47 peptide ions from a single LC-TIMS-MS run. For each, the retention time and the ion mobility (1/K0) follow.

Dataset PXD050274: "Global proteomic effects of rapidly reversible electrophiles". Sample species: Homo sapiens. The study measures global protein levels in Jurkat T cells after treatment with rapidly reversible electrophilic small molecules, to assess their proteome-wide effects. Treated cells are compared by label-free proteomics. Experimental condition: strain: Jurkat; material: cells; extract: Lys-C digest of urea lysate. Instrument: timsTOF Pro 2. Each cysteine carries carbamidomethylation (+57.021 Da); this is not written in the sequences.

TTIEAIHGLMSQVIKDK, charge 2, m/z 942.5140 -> 1/K0 1.225, RT 37.6 min
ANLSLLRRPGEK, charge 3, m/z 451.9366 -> 1/K0 0.720, RT 22.6 min
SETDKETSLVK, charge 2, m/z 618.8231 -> 1/K0 0.905, RT 17.3 min
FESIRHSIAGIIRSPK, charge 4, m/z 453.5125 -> 1/K0 0.773, RT 27.3 min
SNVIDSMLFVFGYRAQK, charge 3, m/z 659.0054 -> 1/K0 0.916, RT 48.7 min
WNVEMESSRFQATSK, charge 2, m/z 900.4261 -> 1/K0 1.118, RT 28.5 min
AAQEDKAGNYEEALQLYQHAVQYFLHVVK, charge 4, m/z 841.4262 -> 1/K0 1.018, RT 52.2 min
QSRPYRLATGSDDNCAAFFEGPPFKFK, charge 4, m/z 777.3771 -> 1/K0 0.997, RT 35.3 min
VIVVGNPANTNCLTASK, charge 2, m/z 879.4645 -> 1/K0 1.065, RT 29.0 min
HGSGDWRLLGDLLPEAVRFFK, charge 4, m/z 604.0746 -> 1/K0 0.869, RT 48.8 min
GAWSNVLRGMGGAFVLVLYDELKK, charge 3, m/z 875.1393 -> 1/K0 1.114, RT 53.6 min
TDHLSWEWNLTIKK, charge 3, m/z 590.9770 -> 1/K0 0.848, RT 34.5 min
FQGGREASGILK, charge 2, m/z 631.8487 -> 1/K0 0.951, RT 21.9 min
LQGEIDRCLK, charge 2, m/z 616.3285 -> 1/K0 0.922, RT 20.9 min
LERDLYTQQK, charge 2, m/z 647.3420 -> 1/K0 0.946, RT 18.5 min
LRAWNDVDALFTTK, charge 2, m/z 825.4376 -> 1/K0 1.067, RT 38.2 min
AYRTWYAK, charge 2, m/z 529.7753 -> 1/K0 0.861, RT 21.0 min
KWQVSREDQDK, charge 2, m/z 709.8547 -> 1/K0 0.920, RT 15.2 min
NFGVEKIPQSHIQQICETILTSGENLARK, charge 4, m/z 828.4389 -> 1/K0 1.012, RT 39.9 min
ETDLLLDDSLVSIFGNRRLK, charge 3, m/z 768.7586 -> 1/K0 0.952, RT 44.7 min
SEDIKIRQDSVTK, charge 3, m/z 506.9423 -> 1/K0 0.767, RT 18.3 min
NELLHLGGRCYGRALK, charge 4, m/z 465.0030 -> 1/K0 0.765, RT 24.6 min
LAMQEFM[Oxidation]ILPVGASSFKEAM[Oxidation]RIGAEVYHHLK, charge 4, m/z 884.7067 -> 1/K0 1.103, RT 50.3 min
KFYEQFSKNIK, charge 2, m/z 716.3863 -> 1/K0 0.995, RT 23.4 min
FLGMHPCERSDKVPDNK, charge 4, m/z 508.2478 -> 1/K0 0.826, RT 20.9 min
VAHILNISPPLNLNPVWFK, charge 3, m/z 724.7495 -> 1/K0 0.927, RT 46.2 min
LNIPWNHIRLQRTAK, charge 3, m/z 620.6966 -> 1/K0 0.856, RT 29.3 min
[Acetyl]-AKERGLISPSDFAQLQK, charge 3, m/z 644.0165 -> 1/K0 0.861, RT 33.6 min
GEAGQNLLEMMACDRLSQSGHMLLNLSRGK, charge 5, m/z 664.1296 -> 1/K0 0.847, RT 42.4 min
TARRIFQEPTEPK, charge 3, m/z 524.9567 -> 1/K0 0.852, RT 19.8 min
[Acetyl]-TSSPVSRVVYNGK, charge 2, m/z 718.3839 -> 1/K0 0.999, RT 26.7 min
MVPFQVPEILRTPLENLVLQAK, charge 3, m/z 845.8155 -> 1/K0 0.975, RT 53.0 min
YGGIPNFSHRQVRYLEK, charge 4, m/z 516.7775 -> 1/K0 0.809, RT 25.9 min
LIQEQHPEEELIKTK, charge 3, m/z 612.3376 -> 1/K0 0.876, RT 23.8 min
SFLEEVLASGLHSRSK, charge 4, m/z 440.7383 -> 1/K0 0.725, RT 39.1 min
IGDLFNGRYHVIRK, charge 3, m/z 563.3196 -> 1/K0 0.827, RT 25.6 min
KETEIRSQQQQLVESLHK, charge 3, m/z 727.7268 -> 1/K0 0.912, RT 22.9 min
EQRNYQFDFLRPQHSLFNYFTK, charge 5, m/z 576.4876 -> 1/K0 0.861, RT 40.2 min
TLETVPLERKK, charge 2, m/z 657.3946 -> 1/K0 0.959, RT 19.9 min
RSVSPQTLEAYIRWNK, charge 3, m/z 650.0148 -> 1/K0 0.880, RT 34.2 min
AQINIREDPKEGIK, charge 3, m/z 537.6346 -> 1/K0 0.857, RT 21.2 min
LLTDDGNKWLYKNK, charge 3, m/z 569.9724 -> 1/K0 0.852, RT 27.0 min
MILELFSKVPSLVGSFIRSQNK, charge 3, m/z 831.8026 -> 1/K0 1.075, RT 52.1 min
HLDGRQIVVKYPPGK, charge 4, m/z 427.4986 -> 1/K0 0.789, RT 21.6 min
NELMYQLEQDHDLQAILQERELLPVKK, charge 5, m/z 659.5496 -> 1/K0 0.876, RT 41.4 min
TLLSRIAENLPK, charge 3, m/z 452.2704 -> 1/K0 0.719, RT 36.6 min
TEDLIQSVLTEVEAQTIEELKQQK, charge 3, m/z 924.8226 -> 1/K0 1.104, RT 56.4 min